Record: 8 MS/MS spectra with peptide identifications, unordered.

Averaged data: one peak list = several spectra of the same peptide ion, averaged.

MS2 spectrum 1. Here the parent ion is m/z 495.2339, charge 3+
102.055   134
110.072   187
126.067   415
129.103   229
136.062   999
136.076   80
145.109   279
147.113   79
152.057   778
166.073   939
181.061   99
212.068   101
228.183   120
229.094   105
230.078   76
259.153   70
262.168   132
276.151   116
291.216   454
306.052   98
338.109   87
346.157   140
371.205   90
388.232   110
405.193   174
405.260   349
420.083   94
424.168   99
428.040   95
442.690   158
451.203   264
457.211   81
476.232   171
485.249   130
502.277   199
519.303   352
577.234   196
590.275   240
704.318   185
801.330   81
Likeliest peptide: (+144.10)-MEANNNM(+15.99)NNK(+144.10) 99%
Order taken from the database: N6-M7
Peak identities:
102.055   134 "immonium E"
110.072   187 "none"
126.067   415 "none"
129.103   229 "none"
136.062   999 "none"
136.076   80 "none"
145.109   279 "tag ion"
147.113   79 "none"
152.057   778 "none"
166.073   939 "none"
181.061   99 "none"
212.068   101 "none"
228.183   120 "none"
229.094   105 "none"
230.078   76 "none"
259.153   70 "none"
262.168   132 "none"
276.151   116 "b1"
291.216   454 "y1"
306.052   98 "none"
338.109   87 "none"
346.157   140 "none"
371.205   90 "none"
388.232   110 "y2-NH3"
405.193   174 "b2"
405.260   349 "y2"
420.083   94 "none"
424.168   99 "none"
428.040   95 "none"
442.690   158 "none"
451.203   264 "none"
457.211   81 "none"
476.232   171 "b3"
485.249   130 "none"
502.277   199 "y3-NH3"
519.303   352 "y3"
577.234   196 "none"
590.275   240 "b4"
704.318   185 "b5"
801.330   81 "b6-NH3"

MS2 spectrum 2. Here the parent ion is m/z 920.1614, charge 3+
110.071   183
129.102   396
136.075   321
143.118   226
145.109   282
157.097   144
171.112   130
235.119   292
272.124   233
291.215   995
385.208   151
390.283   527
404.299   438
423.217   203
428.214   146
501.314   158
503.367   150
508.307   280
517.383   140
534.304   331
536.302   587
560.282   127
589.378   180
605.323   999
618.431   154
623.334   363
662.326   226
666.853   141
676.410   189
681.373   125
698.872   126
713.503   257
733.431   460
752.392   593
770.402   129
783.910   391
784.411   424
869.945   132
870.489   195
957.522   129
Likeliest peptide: (+144.10)-LFEFAENEK(+144.10)VQDMAAETILK(+144.10) 90%
Order taken from the database: L1-E3, A5-K9, V10-D12, M13-E16
Peak identities:
110.071   183 "none"
129.102   396 "none"
136.075   321 "none"
143.118   226 "none"
145.109   282 "tag ion"
157.097   144 "none"
171.112   130 "none"
235.119   292 "none"
272.124   233 "int(AAE)"
291.215   995 "y1"
385.208   151 "none"
390.283   527 "none"
404.299   438 "y2"
423.217   203 "none"
428.214   146 "none"
501.314   158 "int(EK(+144.10)V)"
503.367   150 "none"
508.307   280 "none"
517.383   140 "y3"
534.304   331 "b3"
536.302   587 "none"
560.282   127 "none"
589.378   180 "none"
605.323   999 "none"
618.431   154 "y4"
623.334   363 "y10-H2O++"
662.326   226 "none"
666.853   141 "none"
676.410   189 "none"
681.373   125 "b4"
698.872   126 "b9++"
713.503   257 "none"
733.431   460 "none"
752.392   593 "none"
770.402   129 "none"
783.910   391 "none"
784.411   424 "none"
869.945   132 "b12++"
870.489   195 "none"
957.522   129 "none"

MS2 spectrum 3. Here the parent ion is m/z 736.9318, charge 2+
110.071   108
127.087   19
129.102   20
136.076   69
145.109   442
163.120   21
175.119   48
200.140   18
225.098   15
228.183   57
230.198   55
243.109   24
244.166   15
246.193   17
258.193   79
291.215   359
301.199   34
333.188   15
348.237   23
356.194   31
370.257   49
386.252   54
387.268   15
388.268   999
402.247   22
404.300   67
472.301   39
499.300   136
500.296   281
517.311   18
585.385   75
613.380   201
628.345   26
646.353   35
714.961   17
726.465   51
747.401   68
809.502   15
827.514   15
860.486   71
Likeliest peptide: (+144.10)-IQNILTEEPK(+144.10) 99%
Order taken from the database: none
Peak identities:
110.071   108 "none"
127.087   19 "none"
129.102   20 "none"
136.076   69 "none"
145.109   442 "tag ion"
163.120   21 "none"
175.119   48 "none"
200.140   18 "none"
225.098   15 "none"
228.183   57 "none"
230.198   55 "a1"
243.109   24 "int(QN)"
244.166   15 "none"
246.193   17 "none"
258.193   79 "b1"
291.215   359 "y1"
301.199   34 "none"
333.188   15 "none"
348.237   23 "none"
356.194   31 "int(QNI)"
370.257   49 "y2-H2O"
386.252   54 "b2"
387.268   15 "none"
388.268   999 "y2"
402.247   22 "none"
404.300   67 "none"
472.301   39 "a3"
499.300   136 "y3-H2O"
500.296   281 "b3"
517.311   18 "y3"
585.385   75 "a4"
613.380   201 "b4"
628.345   26 "y4-H2O"
646.353   35 "y4"
714.961   17 "none"
726.465   51 "b5"
747.401   68 "y5"
809.502   15 "b6-H2O"
827.514   15 "b6"
860.486   71 "y6"

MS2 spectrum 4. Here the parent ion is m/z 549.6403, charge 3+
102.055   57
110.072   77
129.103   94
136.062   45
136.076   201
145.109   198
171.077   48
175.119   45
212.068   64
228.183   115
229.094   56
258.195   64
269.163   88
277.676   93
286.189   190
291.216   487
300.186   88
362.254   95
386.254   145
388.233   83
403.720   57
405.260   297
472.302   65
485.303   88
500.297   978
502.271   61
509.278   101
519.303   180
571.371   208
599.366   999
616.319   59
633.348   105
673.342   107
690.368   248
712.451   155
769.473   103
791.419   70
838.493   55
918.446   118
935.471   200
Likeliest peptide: (+144.10)-IQNVIGSTGNNNK(+144.10) 99%
Order taken from the database: none
Peak identities:
102.055   57 "none"
110.072   77 "none"
129.103   94 "none"
136.062   45 "none"
136.076   201 "none"
145.109   198 "tag ion"
171.077   48 "none"
175.119   45 "none"
212.068   64 "none"
228.183   115 "none"
229.094   56 "int(NN)"
258.195   64 "b1"
269.163   88 "none"
277.676   93 "none"
286.189   190 "none"
291.216   487 "y1"
300.186   88 "none"
362.254   95 "none"
386.254   145 "b2"
388.233   83 "y2-NH3"
403.720   57 "none"
405.260   297 "y2"
472.302   65 "a3"
485.303   88 "none"
500.297   978 "b3"
502.271   61 "none"
509.278   101 "none"
519.303   180 "y3"
571.371   208 "a4"
599.366   999 "b4"
616.319   59 "y4-NH3"
633.348   105 "y4"
673.342   107 "y5-NH3"
690.368   248 "y5"
712.451   155 "b5"
769.473   103 "b6"
791.419   70 "y6"
838.493   55 "b7-H2O"
918.446   118 "y8-NH3"
935.471   200 "y8"

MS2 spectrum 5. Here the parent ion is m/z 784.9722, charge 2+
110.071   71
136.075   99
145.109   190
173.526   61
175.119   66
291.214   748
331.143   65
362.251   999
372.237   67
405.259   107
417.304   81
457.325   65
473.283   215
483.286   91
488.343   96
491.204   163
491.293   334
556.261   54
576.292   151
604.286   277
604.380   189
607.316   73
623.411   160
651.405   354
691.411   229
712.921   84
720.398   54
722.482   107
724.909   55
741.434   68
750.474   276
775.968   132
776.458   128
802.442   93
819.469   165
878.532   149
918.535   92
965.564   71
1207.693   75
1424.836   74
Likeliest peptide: (+144.10)-K(+144.10)AYVQSIEAK(+144.10) 99%
Order taken from the database: none
Peak identities:
110.071   71 "none"
136.075   99 "immonium Y"
145.109   190 "tag ion"
173.526   61 "none"
175.119   66 "none"
291.214   748 "y1"
331.143   65 "none"
362.251   999 "y2"
372.237   67 "none"
405.259   107 "none"
417.304   81 "b1"
457.325   65 "none"
473.283   215 "y3-H2O"
483.286   91 "b6++"
488.343   96 "b2"
491.204   163 "none"
491.293   334 "y3"
556.261   54 "none"
576.292   151 "none"
604.286   277 "none"
604.380   189 "y4"
607.316   73 "none"
623.411   160 "a3"
651.405   354 "b3"
691.411   229 "y5"
712.921   84 "none"
720.398   54 "none"
722.482   107 "a4"
724.909   55 "none"
741.434   68 "none"
750.474   276 "b4"
775.968   132 "prec-H2O++"
776.458   128 "prec-NH3++"
802.442   93 "y6-NH3"
819.469   165 "y6"
878.532   149 "b5"
918.535   92 "y7"
965.564   71 "b6"
1207.693   75 "b8"
1424.836   74 "none"

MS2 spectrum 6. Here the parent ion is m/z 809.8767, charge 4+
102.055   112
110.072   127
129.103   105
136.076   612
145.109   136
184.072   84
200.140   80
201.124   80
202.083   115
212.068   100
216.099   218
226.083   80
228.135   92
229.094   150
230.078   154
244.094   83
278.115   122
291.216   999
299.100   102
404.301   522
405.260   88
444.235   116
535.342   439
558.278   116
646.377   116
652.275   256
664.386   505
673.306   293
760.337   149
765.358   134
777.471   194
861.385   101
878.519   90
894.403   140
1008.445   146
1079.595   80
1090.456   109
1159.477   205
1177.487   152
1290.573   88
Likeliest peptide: (+144.10)-GNQNDSTNDSIYNTSSNNSSNTLEMLK(+144.10) 99%
Order taken from the database: G1-Q3, N8-D9, Y12-S19, S20-N21
Peak identities:
102.055   112 "immonium E"
110.072   127 "none"
129.103   105 "none"
136.076   612 "immonium Y"
145.109   136 "tag ion"
184.072   84 "int(SN-H2O)"
200.140   80 "none"
201.124   80 "int(SI)"
202.083   115 "int(SN)"
212.068   100 "none"
216.099   218 "int(TN)"
226.083   80 "none"
228.135   92 "none"
229.094   150 "int(NN)"
230.078   154 "int(ND)"
244.094   83 "none"
278.115   122 "int(YN)"
291.216   999 "y1"
299.100   102 "none"
404.301   522 "y2"
405.260   88 "none"
444.235   116 "b3"
535.342   439 "y3"
558.278   116 "b4"
646.377   116 "y4-H2O"
652.275   256 "none"
664.386   505 "y4"
673.306   293 "b5"
760.337   149 "b6"
765.358   134 "none"
777.471   194 "y5"
861.385   101 "b7"
878.519   90 "y6"
894.403   140 "none"
1008.445   146 "none"
1079.595   80 "y8"
1090.456   109 "b9"
1159.477   205 "b10-H2O"
1177.487   152 "b10"
1290.573   88 "b11"

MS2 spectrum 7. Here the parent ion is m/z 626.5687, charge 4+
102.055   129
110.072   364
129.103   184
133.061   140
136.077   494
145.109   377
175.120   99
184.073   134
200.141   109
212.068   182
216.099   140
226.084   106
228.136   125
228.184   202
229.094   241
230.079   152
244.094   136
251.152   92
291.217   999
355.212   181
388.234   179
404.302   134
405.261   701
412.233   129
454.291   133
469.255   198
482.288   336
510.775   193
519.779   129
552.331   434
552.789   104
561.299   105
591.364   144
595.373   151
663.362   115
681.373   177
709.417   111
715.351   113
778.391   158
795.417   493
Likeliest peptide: (+144.10)-LSHLNNNTTNNNNINEFNK(+144.10) 99%
Order taken from the database: L1-H3, T9-I14
Peak identities:
102.055   129 "immonium E"
110.072   364 "immonium H"
129.103   184 "none"
133.061   140 "none"
136.077   494 "none"
145.109   377 "tag ion"
175.120   99 "none"
184.073   134 "none"
200.141   109 "int(LN-CO)"
212.068   182 "none"
216.099   140 "int(NT)"
226.084   106 "int(NE-H2O)"
228.136   125 "int(LN)"
228.184   202 "none"
229.094   241 "int(NN)"
230.079   152 "none"
244.094   136 "int(NE)"
251.152   92 "int(HL)"
291.217   999 "y1"
355.212   181 "b5++"
388.234   179 "y2-NH3"
404.302   134 "none"
405.261   701 "y2"
412.233   129 "b6++"
454.291   133 "a3"
469.255   198 "b7++"
482.288   336 "b3"
510.775   193 "b8-H2O++"
519.779   129 "b8++"
552.331   434 "y3"
552.789   104 "none"
561.299   105 "b9-H2O++"
591.364   144 "none"
595.373   151 "b4"
663.362   115 "y4-H2O"
681.373   177 "y4"
709.417   111 "b5"
715.351   113 "none"
778.391   158 "y5-NH3"
795.417   493 "y5"

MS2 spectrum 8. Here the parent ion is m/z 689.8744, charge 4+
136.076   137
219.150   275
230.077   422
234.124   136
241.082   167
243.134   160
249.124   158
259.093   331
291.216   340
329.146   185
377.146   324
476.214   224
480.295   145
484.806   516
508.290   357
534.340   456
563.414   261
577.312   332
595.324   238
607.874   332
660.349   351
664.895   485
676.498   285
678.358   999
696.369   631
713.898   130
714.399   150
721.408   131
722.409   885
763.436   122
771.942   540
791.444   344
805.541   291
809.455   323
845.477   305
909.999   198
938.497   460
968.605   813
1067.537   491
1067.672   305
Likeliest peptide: (+144.10)-ISYSTLEEFVDNFVYELK(+144.10)K(+144.10) 99%
Order taken from the database: I1-Y3
Peak identities:
136.076   137 "immonium Y"
219.150   275 "none"
230.077   422 "int(DN)"
234.124   136 "none"
241.082   167 "int(EE-H2O)"
243.134   160 "int(LE)"
249.124   158 "none"
259.093   331 "int(EE)"
291.216   340 "y1"
329.146   185 "int(VDN)"
377.146   324 "int(DNF)"
476.214   224 "int(FVDN)"
480.295   145 "a3"
484.806   516 "y5++"
508.290   357 "b3"
534.340   456 "y6++"
563.414   261 "y2"
577.312   332 "b4-H2O"
595.324   238 "b4"
607.874   332 "y7++"
660.349   351 "none"
664.895   485 "y8++"
676.498   285 "y3"
678.358   999 "b5-H2O"
696.369   631 "b5"
713.898   130 "y9-NH3++"
714.399   150 "y9-NH3++ 13C"
721.408   131 "none"
722.409   885 "y9++"
763.436   122 "y10-NH3++"
771.942   540 "y10++"
791.444   344 "b6-H2O"
805.541   291 "y4"
809.455   323 "b6"
845.477   305 "y11++"
909.999   198 "y12++"
938.497   460 "b7"
968.605   813 "y5"
1067.537   491 "b8"
1067.672   305 "y6"

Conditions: Source organism: Plasmodium falciparum. Fragmentation mode: HCD.